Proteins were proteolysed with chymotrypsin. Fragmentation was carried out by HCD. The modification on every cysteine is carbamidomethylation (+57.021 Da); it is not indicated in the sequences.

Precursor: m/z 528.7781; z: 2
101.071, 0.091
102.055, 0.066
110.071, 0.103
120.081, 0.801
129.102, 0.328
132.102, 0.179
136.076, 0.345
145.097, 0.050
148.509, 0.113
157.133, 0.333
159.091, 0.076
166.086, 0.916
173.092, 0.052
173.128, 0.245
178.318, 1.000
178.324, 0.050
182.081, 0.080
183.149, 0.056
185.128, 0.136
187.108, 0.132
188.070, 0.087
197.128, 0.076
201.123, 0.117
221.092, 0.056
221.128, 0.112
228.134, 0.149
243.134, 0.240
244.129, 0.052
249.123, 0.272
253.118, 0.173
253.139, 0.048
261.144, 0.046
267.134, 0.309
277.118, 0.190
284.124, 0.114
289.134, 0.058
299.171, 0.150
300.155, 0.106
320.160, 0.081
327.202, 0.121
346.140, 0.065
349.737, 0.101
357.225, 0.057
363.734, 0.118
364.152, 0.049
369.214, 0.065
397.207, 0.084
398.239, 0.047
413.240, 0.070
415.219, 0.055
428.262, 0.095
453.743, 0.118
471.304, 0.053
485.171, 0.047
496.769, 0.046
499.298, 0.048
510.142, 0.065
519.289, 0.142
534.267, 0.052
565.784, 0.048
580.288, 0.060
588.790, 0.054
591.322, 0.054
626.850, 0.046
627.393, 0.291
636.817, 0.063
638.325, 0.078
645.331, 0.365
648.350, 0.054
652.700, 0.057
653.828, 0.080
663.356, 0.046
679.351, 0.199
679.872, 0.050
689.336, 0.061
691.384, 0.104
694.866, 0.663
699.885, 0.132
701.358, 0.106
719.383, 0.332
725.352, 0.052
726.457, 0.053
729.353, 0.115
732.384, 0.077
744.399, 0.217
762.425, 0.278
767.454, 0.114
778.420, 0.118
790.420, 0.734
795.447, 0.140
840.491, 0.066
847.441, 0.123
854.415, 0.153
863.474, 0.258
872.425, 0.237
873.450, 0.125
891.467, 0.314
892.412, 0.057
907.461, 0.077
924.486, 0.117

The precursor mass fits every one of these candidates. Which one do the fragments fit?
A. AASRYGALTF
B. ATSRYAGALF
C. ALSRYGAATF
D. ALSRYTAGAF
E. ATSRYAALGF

C fits best.

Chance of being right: 0.99
Annotation: y1 (166.086), y2 (267.134), y8 (872.425), b2 (185.128), b4 (428.262), b5 (591.322), b6 (648.350), b7 (719.383), b8 (790.420), b9 (891.467), y2-H2O (249.123), y3-H2O (320.160), y8-H2O (854.415), b9-H2O (873.450), a2 (157.133), a7 (691.384), a8 (762.425), a9 (863.474), int(AAT) (244.129), int(LSR) (357.225), immonium F (120.081), immonium Y (136.076)